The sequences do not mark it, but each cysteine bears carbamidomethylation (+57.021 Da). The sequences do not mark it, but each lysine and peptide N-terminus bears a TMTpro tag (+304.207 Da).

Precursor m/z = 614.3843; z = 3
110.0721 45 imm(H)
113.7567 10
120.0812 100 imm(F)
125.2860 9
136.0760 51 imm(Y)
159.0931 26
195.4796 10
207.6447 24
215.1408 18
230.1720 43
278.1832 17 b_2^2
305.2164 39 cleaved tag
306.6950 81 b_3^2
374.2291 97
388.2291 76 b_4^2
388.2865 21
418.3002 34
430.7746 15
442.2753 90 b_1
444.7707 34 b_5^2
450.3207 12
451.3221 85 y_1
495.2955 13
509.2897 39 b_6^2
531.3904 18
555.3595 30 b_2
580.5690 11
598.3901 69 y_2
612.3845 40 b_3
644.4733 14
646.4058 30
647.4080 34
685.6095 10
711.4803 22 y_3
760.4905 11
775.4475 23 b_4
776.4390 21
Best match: HIGYLELLFK, probable
Modified residues: only the fixed ones | Molecular formula: C77[13C]14H143N15[15N]4O20 | Explained intensity: 64% | Backbone bonds with an ion: 9 of 9 | Residues whose order the peaks leave open: none

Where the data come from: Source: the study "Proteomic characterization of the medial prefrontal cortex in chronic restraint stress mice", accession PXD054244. Sampled organism(s): Mus musculus. The proteins underwent trypsin digestion. Instrument: Orbitrap Fusion Lumos.